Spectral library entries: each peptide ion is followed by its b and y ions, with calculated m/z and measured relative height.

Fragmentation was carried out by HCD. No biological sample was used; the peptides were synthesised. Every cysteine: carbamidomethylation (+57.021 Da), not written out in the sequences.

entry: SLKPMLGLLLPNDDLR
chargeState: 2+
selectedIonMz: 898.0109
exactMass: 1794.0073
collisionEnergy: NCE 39
x: [175.119, 201.123, 288.203, 403.230, 518.257, 729.353, 842.437, 955.521, 1068.605, 1125.626, 1238.710, 1369.751, 1466.804]
int: [33, 5, 100, 27, 3, 50, 24, 25, 8, 37, 21, 7, 64]
ion: ["y1", "b2", "y2", "y3", "y4", "y6", "y7", "y8", "y9", "y10", "y11", "y12", "y13"]

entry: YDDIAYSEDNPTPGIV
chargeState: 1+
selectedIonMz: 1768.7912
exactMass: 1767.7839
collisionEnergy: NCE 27
x: [231.170, 385.245, 394.124, 486.292, 507.209, 578.246, 583.345, 697.388, 741.309, 828.341, 957.384, 1028.490, 1072.411, 1186.453, 1191.553, 1283.506, 1384.554, 1538.628, 1651.712]
int: [3, 100, 5, 3, 5, 22, 59, 18, 22, 6, 8, 10, 17, 33, 4, 4, 19, 5, 4]
ion: ["y2", "y4", "b3", "y5", "b4", "b5", "y6", "y7", "b6", "b7", "b8", "y10", "b9", "b10", "y11", "b11", "b12", "b14", "b15"]

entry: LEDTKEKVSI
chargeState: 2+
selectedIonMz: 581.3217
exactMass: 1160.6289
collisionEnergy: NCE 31
x: [132.102, 219.134, 243.134, 318.202, 352.221, 358.161, 402.745, 446.297, 459.209, 460.258, 472.258, 515.774, 524.780, 575.340, 587.304, 703.435, 716.346, 804.483, 844.441, 919.509, 943.509, 1030.542, 1048.552]
int: [20, 100, 71, 4, 4, 27, 24, 16, 12, 44, 21, 46, 75, 24, 5, 24, 20, 27, 21, 68, 43, 13, 29]
ion: ["y1", "y2", "b2", "y3", "y6++", "b3", "y7++", "y4", "b4", "y8++", "b8++", "b9++", "y9++", "y5", "b5", "y6", "b6", "y7", "b7", "y8", "b8", "b9", "y9"]